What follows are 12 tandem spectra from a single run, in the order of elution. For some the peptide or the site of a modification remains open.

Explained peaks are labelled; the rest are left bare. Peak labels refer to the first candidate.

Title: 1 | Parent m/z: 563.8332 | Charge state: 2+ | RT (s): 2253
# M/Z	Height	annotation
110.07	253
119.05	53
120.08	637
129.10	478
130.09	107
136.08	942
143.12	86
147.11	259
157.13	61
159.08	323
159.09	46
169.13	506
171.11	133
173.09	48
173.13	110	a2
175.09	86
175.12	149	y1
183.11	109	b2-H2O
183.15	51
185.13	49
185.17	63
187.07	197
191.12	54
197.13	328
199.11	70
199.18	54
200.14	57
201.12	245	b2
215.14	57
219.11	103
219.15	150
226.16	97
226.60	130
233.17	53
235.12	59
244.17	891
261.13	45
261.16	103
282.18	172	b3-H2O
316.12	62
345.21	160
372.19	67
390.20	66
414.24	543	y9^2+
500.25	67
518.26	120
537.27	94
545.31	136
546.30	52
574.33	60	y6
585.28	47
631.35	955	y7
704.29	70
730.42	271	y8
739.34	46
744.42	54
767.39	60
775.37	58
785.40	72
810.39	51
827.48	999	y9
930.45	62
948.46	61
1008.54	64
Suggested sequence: LSVPVGGATLGR
Confidence: 99%

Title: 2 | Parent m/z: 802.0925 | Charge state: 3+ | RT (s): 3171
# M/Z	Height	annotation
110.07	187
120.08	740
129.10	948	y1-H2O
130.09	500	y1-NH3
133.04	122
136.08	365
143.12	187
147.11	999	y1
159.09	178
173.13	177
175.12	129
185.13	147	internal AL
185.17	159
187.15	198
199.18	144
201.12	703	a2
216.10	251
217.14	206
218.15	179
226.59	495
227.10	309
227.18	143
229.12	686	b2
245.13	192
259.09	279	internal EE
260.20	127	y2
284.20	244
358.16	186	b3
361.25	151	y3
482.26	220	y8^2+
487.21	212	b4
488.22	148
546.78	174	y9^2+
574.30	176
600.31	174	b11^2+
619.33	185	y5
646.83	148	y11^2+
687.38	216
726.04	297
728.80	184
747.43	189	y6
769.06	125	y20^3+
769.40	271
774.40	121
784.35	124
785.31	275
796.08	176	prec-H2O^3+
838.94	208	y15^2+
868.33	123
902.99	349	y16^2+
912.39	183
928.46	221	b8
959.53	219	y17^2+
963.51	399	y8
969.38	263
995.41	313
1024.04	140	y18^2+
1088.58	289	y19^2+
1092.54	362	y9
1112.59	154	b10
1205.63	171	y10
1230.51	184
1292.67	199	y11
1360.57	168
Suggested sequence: VEEELKEALASLESQ[Deamidated]KEETIK
Confidence: 98%

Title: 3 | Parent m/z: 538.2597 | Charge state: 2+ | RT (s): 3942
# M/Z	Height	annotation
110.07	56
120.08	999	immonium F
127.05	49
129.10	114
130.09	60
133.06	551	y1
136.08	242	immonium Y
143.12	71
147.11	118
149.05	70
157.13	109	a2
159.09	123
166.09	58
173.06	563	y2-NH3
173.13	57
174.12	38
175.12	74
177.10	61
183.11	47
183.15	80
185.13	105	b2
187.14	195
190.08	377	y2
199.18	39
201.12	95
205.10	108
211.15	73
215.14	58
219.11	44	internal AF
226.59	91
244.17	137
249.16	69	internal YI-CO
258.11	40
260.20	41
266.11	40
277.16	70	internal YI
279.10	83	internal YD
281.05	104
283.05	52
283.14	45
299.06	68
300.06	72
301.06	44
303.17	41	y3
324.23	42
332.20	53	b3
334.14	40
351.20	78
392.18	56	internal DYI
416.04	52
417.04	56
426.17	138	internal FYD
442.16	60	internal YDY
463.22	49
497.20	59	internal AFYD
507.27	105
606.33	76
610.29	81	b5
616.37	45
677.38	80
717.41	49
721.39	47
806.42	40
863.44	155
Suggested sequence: LAFYDYIGN
Confidence: 99%

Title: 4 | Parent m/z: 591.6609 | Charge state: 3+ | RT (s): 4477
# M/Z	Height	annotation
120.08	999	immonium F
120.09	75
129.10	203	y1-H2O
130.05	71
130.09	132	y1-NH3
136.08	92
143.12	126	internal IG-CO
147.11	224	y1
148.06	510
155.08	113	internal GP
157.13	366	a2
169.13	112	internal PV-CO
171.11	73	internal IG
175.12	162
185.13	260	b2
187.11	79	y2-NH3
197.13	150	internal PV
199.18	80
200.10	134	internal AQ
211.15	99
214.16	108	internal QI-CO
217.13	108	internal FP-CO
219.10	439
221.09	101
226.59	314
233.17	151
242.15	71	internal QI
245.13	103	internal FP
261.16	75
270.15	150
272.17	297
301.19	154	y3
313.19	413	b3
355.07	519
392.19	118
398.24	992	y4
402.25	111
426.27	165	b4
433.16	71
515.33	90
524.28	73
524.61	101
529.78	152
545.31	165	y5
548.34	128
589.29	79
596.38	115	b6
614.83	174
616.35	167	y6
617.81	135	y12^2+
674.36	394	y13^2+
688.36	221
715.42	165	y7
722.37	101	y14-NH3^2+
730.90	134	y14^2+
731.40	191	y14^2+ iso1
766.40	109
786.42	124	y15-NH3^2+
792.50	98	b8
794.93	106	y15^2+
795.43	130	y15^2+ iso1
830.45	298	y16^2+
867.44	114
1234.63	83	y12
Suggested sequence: IAQIIGPVLDVAFPPGK, carrying a calcium ion in place of two protons (+37.947 Da) at an undetermined site
Confidence: 90%

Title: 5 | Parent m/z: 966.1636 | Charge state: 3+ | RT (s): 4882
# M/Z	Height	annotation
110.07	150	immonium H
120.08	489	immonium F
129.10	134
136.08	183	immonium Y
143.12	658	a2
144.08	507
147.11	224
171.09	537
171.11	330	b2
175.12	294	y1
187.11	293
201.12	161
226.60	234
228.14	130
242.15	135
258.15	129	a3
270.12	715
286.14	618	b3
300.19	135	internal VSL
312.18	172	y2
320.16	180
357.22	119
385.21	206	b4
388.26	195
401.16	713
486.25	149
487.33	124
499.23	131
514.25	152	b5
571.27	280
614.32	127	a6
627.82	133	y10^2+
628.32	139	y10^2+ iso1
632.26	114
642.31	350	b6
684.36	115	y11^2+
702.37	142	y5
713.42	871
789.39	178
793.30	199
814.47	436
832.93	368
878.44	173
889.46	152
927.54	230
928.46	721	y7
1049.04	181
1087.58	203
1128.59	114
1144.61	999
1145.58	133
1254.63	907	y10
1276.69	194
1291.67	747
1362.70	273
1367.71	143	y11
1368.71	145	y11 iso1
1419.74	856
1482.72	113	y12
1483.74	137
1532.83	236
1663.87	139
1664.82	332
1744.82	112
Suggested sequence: GIDVQ[Deamidated]QVSLVINFDLPTQPENYLHR
Confidence: 75%
Other contenders: GIDVQQVSLVIN[Deamidated]FDLPTQPENYLHR (15%); GIDVQQ[Deamidated]VSLVINFDLPTQPENYLHR (10%)

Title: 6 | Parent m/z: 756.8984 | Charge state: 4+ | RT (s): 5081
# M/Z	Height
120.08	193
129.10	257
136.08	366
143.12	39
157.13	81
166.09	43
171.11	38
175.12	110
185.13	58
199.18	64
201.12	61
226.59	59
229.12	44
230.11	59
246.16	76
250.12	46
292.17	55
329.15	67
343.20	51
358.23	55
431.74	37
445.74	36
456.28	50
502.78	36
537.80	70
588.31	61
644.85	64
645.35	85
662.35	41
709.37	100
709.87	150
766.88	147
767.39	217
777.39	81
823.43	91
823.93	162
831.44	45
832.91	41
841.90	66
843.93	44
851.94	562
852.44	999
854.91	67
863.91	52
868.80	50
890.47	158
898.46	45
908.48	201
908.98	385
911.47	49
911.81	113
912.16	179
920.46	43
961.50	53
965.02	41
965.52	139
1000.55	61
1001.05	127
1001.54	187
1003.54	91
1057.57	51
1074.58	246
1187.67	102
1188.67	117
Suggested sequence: no peptide assigned

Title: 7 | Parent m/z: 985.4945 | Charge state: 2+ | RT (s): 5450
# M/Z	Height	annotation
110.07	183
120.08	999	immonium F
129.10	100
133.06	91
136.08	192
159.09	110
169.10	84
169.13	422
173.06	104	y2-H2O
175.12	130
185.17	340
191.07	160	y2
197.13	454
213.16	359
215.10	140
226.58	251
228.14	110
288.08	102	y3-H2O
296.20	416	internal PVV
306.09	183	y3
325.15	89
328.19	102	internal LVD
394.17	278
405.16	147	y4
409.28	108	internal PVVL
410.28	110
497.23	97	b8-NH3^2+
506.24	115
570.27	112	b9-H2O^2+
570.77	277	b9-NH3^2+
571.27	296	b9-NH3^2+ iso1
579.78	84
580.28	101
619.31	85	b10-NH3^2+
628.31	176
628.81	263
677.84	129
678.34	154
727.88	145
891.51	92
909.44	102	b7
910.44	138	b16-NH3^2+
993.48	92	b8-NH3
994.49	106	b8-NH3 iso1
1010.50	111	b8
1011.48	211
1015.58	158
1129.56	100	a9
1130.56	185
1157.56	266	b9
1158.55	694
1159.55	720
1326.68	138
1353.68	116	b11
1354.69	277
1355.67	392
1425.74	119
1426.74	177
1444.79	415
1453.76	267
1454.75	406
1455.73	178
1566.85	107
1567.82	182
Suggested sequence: RMPTFFETFPVVLVDGD
Confidence: 80%
Other contenders: another sequence or form (20%)

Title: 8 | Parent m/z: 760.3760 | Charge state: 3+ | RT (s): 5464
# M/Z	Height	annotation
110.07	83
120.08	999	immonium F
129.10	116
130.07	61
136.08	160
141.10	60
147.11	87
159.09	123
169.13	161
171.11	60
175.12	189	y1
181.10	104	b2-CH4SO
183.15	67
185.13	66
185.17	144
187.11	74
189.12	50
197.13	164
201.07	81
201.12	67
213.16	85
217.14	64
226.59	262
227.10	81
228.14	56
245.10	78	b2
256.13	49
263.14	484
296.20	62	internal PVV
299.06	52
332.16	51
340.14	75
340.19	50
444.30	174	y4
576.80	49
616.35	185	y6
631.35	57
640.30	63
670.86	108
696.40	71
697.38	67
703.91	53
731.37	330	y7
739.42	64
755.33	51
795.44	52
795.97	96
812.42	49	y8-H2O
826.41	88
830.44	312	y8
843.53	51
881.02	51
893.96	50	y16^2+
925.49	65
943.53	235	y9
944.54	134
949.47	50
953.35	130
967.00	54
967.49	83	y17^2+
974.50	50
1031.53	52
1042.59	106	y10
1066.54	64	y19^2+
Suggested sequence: M[Oxidation]PTFFETFPVVLVDGDGIVR and an aluminium ion in place of three protons (+23.958 Da), position not fixed by the fragments
Confidence: 85%
Other contenders: another sequence or form (15%)

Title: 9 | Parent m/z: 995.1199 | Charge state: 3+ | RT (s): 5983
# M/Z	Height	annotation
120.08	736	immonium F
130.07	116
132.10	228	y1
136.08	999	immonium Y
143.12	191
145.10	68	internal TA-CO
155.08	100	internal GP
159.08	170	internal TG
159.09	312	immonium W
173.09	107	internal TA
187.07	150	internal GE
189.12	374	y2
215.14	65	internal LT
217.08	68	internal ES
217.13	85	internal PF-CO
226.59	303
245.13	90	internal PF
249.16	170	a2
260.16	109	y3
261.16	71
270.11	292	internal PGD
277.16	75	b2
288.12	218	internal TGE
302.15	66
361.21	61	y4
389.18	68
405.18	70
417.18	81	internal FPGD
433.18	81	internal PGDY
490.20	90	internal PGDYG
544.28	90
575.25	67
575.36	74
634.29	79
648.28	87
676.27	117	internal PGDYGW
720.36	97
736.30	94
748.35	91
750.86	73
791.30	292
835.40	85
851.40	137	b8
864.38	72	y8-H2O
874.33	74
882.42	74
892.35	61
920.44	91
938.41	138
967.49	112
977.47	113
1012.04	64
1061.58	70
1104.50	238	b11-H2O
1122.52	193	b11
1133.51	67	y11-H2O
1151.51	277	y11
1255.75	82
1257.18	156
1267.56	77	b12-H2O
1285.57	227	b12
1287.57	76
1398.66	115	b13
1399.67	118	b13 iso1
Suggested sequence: YLGPFSGESPSYLTGEFPGDYGWDTAGL
Confidence: 90%

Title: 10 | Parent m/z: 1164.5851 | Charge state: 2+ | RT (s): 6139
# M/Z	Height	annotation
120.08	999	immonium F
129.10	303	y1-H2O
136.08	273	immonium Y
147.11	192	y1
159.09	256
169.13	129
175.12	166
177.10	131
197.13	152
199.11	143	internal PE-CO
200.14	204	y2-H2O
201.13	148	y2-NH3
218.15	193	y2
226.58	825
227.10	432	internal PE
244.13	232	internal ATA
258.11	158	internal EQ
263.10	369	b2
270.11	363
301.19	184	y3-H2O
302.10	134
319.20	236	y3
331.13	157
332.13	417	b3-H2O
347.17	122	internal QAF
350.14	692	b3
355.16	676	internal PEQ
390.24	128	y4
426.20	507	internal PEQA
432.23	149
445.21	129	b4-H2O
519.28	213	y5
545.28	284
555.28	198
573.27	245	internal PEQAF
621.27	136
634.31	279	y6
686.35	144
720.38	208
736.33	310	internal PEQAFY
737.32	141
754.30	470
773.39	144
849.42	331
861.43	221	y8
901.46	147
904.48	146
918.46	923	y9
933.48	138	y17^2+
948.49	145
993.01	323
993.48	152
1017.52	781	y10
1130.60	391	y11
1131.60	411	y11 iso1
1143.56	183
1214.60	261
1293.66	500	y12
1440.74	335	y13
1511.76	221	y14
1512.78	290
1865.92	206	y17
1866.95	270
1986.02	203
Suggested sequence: FDSLPEQAFYLVGNIDEATAK
Confidence: 99%

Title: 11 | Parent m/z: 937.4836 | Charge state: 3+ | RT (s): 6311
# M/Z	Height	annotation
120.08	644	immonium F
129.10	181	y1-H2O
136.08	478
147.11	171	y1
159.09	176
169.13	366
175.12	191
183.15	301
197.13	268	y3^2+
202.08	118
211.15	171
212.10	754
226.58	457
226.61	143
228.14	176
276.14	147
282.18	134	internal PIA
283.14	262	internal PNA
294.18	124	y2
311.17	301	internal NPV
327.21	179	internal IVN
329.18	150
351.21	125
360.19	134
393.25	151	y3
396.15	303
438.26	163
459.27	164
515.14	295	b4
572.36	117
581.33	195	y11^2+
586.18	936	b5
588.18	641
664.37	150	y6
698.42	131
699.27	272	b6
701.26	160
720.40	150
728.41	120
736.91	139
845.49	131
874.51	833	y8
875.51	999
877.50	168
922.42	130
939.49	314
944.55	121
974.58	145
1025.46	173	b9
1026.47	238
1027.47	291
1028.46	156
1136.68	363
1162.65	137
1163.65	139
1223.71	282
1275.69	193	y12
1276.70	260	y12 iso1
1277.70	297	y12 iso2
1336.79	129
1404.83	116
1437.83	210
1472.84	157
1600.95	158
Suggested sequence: C[Pyro-carbamidomethyl]C[Carbamidomethyl]PNAIVNLISNPVNSTVPIAAEVFK
Confidence: 40%
Other contenders: another sequence or form (60%)

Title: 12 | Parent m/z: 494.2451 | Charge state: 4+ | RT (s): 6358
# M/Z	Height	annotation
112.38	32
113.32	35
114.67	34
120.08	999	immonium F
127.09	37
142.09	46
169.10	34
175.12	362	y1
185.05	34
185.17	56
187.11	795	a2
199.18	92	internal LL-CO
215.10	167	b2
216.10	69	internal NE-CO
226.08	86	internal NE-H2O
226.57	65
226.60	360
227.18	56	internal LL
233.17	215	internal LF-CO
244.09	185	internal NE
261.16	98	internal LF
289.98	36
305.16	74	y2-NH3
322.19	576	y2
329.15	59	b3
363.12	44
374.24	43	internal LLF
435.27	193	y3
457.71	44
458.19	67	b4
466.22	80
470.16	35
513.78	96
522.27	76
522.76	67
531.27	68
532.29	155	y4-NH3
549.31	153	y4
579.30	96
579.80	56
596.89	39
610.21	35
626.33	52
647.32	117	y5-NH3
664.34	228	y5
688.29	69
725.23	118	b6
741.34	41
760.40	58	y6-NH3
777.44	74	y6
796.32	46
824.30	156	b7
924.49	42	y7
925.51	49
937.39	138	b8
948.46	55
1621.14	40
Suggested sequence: DVNEQDVLLFIDNIFR with an aluminium ion in place of three protons (+23.958 Da); the site is not settled
Confidence: 90%

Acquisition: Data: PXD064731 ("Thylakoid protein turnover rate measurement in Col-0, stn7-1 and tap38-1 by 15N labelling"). Source species: Arabidopsis thaliana. Conditions of this sample: strain: Col-0; genotype: wild type; treatment: 15N metabolic labelling. The digest was prepared with trypsin. MS2 spectra: HCD, acquired on Orbitrap Exploris 240.